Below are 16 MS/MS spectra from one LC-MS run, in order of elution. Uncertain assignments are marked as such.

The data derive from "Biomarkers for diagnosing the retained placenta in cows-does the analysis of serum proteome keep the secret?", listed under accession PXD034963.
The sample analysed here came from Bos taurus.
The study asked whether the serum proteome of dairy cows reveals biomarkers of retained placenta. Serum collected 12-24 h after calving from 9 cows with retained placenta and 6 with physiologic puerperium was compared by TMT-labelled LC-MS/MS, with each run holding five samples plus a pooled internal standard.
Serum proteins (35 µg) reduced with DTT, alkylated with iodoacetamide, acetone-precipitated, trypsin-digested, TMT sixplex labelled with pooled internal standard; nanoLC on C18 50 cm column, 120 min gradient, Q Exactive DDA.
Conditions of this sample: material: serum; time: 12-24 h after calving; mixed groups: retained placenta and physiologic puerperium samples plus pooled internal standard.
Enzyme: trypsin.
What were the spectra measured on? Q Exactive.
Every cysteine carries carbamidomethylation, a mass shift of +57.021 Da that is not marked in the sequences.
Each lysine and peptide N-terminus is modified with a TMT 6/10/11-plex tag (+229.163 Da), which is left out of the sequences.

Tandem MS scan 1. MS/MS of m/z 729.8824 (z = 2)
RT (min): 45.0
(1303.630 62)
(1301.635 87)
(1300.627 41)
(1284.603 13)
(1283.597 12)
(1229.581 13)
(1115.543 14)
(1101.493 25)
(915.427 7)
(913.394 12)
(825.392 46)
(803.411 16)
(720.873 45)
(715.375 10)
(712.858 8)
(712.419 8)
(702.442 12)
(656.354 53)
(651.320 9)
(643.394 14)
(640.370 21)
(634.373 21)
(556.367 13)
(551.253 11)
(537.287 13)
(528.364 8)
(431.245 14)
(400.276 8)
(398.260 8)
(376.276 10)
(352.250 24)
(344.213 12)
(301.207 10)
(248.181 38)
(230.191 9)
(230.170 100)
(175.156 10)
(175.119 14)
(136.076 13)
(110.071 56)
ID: NSLSGDGNSK and a sodium ion in place of a proton (+21.982 Da), position not fixed by the fragments
Estimated probability: 90%
Alternative assignments: n/a
Assigned peaks: intact tag = 230.170, b1 = 344.213, y1 = 376.276, b2 = 431.245, y4 = 634.373, precursor-H2O++ = 720.873, b6 = 825.392, y7 = 915.427, y9 = 1115.543

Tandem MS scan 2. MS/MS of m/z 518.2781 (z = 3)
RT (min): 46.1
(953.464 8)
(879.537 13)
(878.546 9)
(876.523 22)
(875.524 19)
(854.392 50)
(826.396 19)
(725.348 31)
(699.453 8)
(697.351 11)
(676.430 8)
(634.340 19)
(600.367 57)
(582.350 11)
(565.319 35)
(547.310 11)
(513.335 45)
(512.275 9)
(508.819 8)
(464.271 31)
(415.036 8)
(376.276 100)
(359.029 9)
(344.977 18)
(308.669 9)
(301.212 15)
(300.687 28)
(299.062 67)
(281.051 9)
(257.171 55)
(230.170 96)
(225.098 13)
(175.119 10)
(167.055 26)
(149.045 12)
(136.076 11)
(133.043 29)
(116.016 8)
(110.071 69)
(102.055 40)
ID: AYTCEVSHK
Estimated probability: 99%
Alternative assignments: n/a
Elemental formula: C62[13C]8H111N15[15N]2O20S
Mass error: +0.2 ppm
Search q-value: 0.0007
Termini: one end was not made by the enzyme
Assigned peaks: immonium E = 102.055, immonium H = 110.071, immonium C(cam) = 133.043, immonium Y = 136.076, internal SH = 225.098, intact tag = 230.170, y2++ = 257.171, y3++ = 300.687, y1 = 376.276, b2 = 464.271, precursor-H2O+++ = 512.275, y2 = 513.335, b3-H2O = 547.310, b3 = 565.319, y3 = 600.367, a4 = 697.351, b4 = 725.348, a5 = 826.396, b5 = 854.392, b6 = 953.464

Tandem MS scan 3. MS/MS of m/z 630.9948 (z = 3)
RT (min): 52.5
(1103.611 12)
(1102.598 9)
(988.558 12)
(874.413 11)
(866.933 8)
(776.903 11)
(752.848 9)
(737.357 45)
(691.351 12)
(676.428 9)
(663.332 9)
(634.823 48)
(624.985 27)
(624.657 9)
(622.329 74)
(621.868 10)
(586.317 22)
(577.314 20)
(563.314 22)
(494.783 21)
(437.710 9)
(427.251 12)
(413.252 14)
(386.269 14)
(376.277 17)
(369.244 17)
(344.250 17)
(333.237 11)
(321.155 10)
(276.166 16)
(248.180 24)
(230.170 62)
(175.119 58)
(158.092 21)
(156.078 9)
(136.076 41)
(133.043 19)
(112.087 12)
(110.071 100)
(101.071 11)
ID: RPPLCYHN(+0.98)GVQYR at M+1
Estimated probability: 55%
Alternative assignments: n/a
Assigned peaks: immonium Q = 101.071, immonium H = 110.071, immonium R-NH3 = 112.087, immonium C(cam) = 133.043, immonium Y = 136.076, y1-NH3 = 158.092, y1 = 175.119, intact tag = 230.170, y2-NH3 = 321.155, b1 = 386.269, b5++ = 427.251, y7++ = 437.710, b7++ = 577.314, y5 = 622.329, precursor-H2O+++ = 624.657, precursor-NH3+++ = 624.985, b8++ = 634.823, b9++ = 663.332, b4-NH3 = 676.428, y6 = 737.357, y12++ = 752.848, b11++ = 776.903, y7 = 874.413

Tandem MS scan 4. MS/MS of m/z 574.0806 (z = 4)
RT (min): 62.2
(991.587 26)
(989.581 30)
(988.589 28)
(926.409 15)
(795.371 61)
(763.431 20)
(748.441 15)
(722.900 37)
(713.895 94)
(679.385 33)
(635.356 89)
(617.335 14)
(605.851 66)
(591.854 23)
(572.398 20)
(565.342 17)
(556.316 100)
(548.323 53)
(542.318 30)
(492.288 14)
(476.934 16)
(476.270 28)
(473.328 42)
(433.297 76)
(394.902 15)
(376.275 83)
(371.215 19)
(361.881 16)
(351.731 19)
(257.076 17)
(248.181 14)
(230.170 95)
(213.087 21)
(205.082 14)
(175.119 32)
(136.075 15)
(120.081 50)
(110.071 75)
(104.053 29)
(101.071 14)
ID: KDHSGQVFSVISN(+0.98)GK at M+2
Estimated probability: 90%
Alternative assignments: n/a
Elemental formula: C93[13C]12H170N23[15N]3O30
Protein's organism: Bos taurus
Assigned peaks: immonium Q = 101.071, immonium H = 110.071, immonium F = 120.081, intact tag = 230.170, b2++ = 351.731, b6+++ = 371.215, y1 = 376.275, y2 = 433.297, b5++ = 492.288, y3 = 548.323, b6++ = 556.316, b7++ = 605.851, y4 = 635.356, b8++ = 679.385, b9-H2O++ = 713.895, b9++ = 722.900, y5 = 748.441, b10-H2O++ = 763.431

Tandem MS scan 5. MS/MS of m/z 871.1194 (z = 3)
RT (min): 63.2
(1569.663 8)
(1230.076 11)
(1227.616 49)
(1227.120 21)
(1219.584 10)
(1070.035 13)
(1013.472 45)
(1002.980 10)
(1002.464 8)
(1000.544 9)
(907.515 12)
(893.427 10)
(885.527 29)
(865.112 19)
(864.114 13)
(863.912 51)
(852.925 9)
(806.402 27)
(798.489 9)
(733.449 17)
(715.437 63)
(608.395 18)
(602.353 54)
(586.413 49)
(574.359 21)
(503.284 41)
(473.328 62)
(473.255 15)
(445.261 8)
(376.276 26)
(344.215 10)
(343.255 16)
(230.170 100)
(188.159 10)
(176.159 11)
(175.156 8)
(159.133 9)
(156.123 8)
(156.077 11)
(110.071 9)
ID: unknown

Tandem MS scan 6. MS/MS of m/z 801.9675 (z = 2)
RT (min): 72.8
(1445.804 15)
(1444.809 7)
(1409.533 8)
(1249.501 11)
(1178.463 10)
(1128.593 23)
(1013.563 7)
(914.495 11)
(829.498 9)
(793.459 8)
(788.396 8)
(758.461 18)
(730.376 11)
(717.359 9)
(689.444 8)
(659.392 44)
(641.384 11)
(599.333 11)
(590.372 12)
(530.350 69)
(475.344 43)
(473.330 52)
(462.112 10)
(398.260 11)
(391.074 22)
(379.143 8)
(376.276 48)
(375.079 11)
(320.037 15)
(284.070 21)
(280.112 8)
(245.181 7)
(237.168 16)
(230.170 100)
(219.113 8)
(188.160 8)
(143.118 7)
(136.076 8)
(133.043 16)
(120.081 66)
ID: PASNMAIVDVK
Estimated probability: 99%
Alternative assignments: n/a
Elemental formula: C65[13C]8H125N15[15N]2O20S
Mass error: -0.8 ppm
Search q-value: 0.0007
Protein's organism: Bos taurus
Assigned peaks: intact tag = 230.170, y1 = 376.276, b2 = 398.260, y2 = 475.344, y3 = 590.372, b4 = 599.333, y4 = 689.444, b5 = 730.376, precursor-NH3++ = 793.459, b7 = 914.495, b8 = 1013.563, b9 = 1128.593

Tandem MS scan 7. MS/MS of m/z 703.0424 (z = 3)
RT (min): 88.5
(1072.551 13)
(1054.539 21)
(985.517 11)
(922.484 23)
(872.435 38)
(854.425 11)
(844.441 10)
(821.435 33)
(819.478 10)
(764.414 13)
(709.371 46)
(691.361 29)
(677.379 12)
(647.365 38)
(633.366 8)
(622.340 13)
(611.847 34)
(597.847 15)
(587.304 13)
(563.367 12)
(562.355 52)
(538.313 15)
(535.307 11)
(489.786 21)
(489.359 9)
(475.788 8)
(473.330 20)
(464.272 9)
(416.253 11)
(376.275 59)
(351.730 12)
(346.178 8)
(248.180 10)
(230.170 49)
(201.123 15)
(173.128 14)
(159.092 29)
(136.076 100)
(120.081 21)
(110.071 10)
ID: YAASSYLSLTGSDWK
Estimated probability: 75%
Alternative assignments: n/a
Assigned peaks: immonium Y = 136.076, immonium W = 159.092, internal LS-CO = 173.128, internal LS = 201.123, intact tag = 230.170, y1 = 376.275, b2 = 464.272, b3 = 535.307, y2 = 562.355, b4 = 622.340, y3 = 677.379, b5-H2O = 691.361, b5 = 709.371, y4 = 764.414, y5 = 821.435, a6 = 844.441, b6-H2O = 854.425, b6 = 872.435, y6 = 922.484, b7 = 985.517, b8-H2O = 1054.539, b8 = 1072.551

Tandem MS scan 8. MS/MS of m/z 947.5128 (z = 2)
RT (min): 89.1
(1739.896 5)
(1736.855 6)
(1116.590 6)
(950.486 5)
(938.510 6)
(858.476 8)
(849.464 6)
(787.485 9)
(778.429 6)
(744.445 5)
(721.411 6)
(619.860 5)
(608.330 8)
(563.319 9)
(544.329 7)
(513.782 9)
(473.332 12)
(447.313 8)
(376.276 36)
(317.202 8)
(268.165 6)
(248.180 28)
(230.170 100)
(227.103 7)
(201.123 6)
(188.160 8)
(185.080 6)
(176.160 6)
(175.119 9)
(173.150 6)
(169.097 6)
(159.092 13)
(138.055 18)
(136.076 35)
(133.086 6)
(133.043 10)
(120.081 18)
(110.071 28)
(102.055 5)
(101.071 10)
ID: SLH(+15.99)TLFGDELCK
Estimated probability: 35%
Alternative assignments: n/a
Assigned peaks: immonium E = 102.055, immonium H = 110.071, immonium F = 120.081, immonium C(cam) = 133.043, intact tag = 230.170, b1 = 317.202, y1 = 376.276, y4 = 778.429, precursor-H2O++ = 938.510, y6 = 950.486, b8 = 1116.590

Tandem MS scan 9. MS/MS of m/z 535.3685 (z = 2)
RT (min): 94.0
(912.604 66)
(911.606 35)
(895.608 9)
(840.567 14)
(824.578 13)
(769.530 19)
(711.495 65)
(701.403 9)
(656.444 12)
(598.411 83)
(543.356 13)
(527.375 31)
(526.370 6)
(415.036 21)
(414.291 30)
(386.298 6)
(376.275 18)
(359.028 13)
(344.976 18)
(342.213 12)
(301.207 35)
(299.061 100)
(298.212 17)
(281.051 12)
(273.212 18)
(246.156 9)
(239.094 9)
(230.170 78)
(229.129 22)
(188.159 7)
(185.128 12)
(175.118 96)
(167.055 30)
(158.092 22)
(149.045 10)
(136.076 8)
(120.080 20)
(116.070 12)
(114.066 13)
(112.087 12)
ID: ALLALLAR
Estimated probability: 99%
Alternative assignments: n/a
Elemental formula: C47[13C]4H93N12[15N]O11
Mass error: +0.2 ppm
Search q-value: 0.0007
Termini: one end was not made by the enzyme
Assigned peaks: immonium R-NH3 = 112.087, y1-NH3 = 158.092, y1 = 175.118, internal LA = 185.128, y2-NH3 = 229.129, intact tag = 230.170, y2 = 246.156, a1 = 273.212, internal LLA = 298.212, b1 = 301.207, y3-NH3 = 342.213, a2 = 386.298, b2 = 414.291, b3 = 527.375, y5 = 543.356, b4 = 598.411, y6 = 656.444, b5 = 711.495, y7 = 769.530, b6 = 824.578, b7 = 895.608

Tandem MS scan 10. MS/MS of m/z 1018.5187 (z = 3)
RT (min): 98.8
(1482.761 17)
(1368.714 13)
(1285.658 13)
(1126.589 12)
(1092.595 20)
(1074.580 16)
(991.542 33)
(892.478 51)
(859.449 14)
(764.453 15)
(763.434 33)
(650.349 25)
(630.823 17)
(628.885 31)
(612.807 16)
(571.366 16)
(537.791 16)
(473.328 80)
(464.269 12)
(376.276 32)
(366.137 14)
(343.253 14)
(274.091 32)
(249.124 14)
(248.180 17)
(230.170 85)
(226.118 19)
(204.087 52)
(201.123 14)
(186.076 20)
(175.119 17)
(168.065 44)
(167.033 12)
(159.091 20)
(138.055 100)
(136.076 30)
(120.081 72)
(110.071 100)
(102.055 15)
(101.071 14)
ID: FSWIEVTFENPQVQIHASPEHVVM
Estimated probability: 90%
Alternative assignments: n/a
Elemental formula: C138[13C]4H210N33[15N]O39S
Mass error: +0.8 ppm
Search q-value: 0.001
Protein's organism: Bos taurus
Termini: one end was not made by the enzyme
Assigned peaks: immonium Q = 101.071, immonium E = 102.055, immonium H = 110.071, immonium F = 120.081, immonium W = 159.091, intact tag = 230.170, y2 = 249.124, b2 = 464.269, b3 = 650.349, b4 = 763.434, b5 = 892.478, b6 = 991.542, b7-H2O = 1074.580, b7 = 1092.595, b9 = 1368.714, b10 = 1482.761

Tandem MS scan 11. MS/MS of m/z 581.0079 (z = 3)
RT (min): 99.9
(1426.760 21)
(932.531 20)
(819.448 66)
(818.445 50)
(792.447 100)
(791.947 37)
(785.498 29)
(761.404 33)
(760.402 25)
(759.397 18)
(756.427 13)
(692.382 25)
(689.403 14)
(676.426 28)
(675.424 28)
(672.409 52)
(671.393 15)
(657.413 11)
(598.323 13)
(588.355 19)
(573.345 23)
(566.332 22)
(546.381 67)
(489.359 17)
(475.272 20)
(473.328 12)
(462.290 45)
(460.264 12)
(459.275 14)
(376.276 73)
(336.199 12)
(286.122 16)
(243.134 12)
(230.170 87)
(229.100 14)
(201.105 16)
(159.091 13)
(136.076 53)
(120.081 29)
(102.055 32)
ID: GSTLTEILEGLK and a sodium ion in place of a proton (+21.982 Da), position not fixed by the fragments
Estimated probability: 90%
Alternative assignments: n/a
Assigned peaks: immonium E = 102.055, intact tag = 230.170, y1 = 376.276, y6++ = 462.290, b3 = 475.272, y2 = 489.359, y3 = 546.381, b4 = 588.355, b5-H2O = 671.393, b5 = 689.403, b6 = 818.445

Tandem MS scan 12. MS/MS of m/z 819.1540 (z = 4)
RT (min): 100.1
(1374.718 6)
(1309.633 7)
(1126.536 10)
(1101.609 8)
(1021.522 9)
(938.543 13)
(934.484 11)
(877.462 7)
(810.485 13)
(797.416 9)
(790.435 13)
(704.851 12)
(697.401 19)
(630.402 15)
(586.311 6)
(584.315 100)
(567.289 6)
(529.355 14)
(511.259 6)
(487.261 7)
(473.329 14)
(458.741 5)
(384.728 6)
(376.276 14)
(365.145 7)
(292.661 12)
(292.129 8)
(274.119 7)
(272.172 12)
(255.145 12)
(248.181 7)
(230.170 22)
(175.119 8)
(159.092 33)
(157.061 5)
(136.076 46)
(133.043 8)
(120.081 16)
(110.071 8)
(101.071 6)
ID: VSITCSGSSSNVGN(+0.98)GYVSWYQLIPGSAPR
Estimated probability: 85%
Alternative assignments: n/a
Elemental formula: C140[13C]4H222N37[15N]O47S
Mass error: -3.2 ppm
Assigned peaks: immonium Q = 101.071, immonium C(cam) = 133.043, immonium Y = 136.076, immonium W = 159.092, y1 = 175.119, intact tag = 230.170, y2-NH3 = 255.145, y2 = 272.172, internal SW = 274.119, internal YQ = 292.129, y6++ = 292.661, y5 = 487.261, b3 = 529.355, y6-NH3 = 567.289, y6 = 584.315, b4 = 630.402, y7 = 697.401, b5 = 790.435, y8 = 810.485, b6 = 877.462, b7 = 934.484, y9 = 938.543, b8 = 1021.522, y10 = 1101.609, b11 = 1309.633, y12 = 1374.718

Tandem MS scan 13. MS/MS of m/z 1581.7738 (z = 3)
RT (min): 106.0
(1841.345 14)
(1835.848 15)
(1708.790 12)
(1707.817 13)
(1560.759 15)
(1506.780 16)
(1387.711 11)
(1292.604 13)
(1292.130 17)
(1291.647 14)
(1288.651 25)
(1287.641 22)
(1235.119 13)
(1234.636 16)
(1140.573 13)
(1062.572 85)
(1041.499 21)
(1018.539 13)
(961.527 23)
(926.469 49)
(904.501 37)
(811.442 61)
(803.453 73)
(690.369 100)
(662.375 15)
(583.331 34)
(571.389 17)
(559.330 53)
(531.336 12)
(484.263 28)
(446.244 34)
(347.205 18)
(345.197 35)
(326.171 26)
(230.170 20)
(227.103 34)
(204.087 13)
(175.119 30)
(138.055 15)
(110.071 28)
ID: DTLMITGTPEVTCVVVNVGHDNPEVQFSWFVDDVEVHTAR at M+1
Estimated probability: 65%
Alternative assignments: DTLMITGTPEVTCVVVN(+0.98)VGHDNPEVQFSWFVDDVEVHTAR (20%)
A deamidated peptide is hard to tell from a heavier isotope of the unmodified one.
Assigned peaks for the first candidate: immonium H = 110.071, y1 = 175.119, internal PE = 227.103, intact tag = 230.170, internal PEV = 326.171, b1 = 345.197, y3 = 347.205, b2 = 446.244, y4 = 484.263, a3 = 531.336, b3 = 559.330, y5 = 583.331, a4 = 662.375, b4 = 690.369, b5 = 803.453, y7 = 811.442, b6 = 904.501, y8 = 926.469, b7 = 961.527, y9 = 1041.499, b8 = 1062.572, y10 = 1140.573, b21++ = 1234.636, y11 = 1287.641, b10 = 1288.651, b22++ = 1291.647, y22++ = 1292.604, y13 = 1560.759, y14 = 1707.817, y15 = 1835.848

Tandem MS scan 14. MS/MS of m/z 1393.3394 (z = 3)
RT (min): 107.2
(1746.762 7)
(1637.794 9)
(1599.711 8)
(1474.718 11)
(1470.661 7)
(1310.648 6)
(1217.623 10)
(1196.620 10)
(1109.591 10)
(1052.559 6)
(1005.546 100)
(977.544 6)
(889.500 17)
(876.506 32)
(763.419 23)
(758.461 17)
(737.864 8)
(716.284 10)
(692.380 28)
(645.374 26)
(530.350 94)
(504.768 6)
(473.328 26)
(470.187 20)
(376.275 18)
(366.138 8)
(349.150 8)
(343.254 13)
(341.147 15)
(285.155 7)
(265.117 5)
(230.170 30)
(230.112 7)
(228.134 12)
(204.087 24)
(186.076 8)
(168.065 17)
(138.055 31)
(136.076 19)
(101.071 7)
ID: IFSDALEP(+15.99)DQEYTYGQVVQFECNSGYMLDGPK at M+3
Estimated probability: 80%
Alternative assignments: IFSDALEPDQEYTYGQVVQFECNSGYM(+15.99)LDGPK at M+3 (10%)
Localization is not certain.
Protein's organism: Bos taurus
Assigned peaks for the first candidate: immonium Q = 101.071, immonium Y = 136.076, internal QV = 228.134, intact tag = 230.170, internal YT = 265.117, internal GQV = 285.155, b1 = 343.254, internal YGQ = 349.150, y1 = 376.275, y2 = 473.328, y3 = 530.350, y4 = 645.374, b4 = 692.380, y5 = 758.461, b5 = 763.419, b6 = 876.506, y6 = 889.500, a7 = 977.544, b7 = 1005.546, y7 = 1052.559, y8 = 1109.591, y9 = 1196.620, y10 = 1310.648

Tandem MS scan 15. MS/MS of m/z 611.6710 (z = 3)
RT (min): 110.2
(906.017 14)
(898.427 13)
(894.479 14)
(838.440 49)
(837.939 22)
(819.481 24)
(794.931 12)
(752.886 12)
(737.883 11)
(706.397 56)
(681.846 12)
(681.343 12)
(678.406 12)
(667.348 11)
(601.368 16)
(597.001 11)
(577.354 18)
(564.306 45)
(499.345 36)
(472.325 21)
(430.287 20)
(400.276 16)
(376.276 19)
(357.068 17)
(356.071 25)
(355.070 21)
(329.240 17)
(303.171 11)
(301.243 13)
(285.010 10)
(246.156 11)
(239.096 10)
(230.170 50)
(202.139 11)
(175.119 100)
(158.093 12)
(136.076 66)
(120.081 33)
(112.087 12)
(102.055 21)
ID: VTFELVYEELLAR + a sodium ion in place of a proton (+21.982 Da) (site open)
Estimated probability: 90%
Alternative assignments: n/a
Protein's organism: Bos taurus
Assigned peaks: immonium E = 102.055, immonium R-NH3 = 112.087, immonium F = 120.081, immonium Y = 136.076, y1-NH3 = 158.093, y1 = 175.119, intact tag = 230.170, y2 = 246.156, a1 = 301.243, b1 = 329.240, b2 = 430.287, y4 = 472.325, y9++ = 564.306, b3 = 577.354, y5 = 601.368, a4 = 678.406, b4 = 706.397, y12++ = 752.886, b5 = 819.481, y7-NH3 = 898.427

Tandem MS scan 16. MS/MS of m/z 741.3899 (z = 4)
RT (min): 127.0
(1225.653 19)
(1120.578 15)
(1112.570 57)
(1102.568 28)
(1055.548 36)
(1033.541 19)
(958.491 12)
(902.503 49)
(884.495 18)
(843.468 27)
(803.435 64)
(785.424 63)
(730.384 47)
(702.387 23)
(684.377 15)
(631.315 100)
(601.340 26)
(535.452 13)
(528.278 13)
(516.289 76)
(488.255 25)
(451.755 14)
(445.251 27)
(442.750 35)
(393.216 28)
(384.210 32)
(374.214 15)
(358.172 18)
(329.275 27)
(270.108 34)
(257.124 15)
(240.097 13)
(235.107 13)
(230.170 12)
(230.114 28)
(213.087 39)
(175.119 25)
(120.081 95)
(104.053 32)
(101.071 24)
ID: EELTTVMSFLTQQLGPDLVDAAQAR
Estimated probability: 90%
Alternative assignments: n/a
Elemental formula: C126[13C]4H213N32[15N]O43S
Mass error: -0.5 ppm
Assigned peaks: immonium Q = 101.071, immonium M = 104.053, immonium F = 120.081, y1 = 175.119, internal PD = 213.087, internal TQ = 230.114, intact tag = 230.170, internal SF = 235.107, internal QQ = 257.124, internal GPD = 270.108, internal TQQ = 358.172, y3 = 374.214, y4 = 445.251, b2 = 488.255, y5 = 516.289, y10++ = 528.278, b3 = 601.340, y6 = 631.315, b4-H2O = 684.377, b4 = 702.387, y7 = 730.384, b5-H2O = 785.424, b5 = 803.435, y8 = 843.468, b6-H2O = 884.495, b6 = 902.503, y9 = 958.491, b7 = 1033.541, y10 = 1055.548, b8-H2O = 1102.568, y11 = 1112.570, b8 = 1120.578, y12 = 1225.653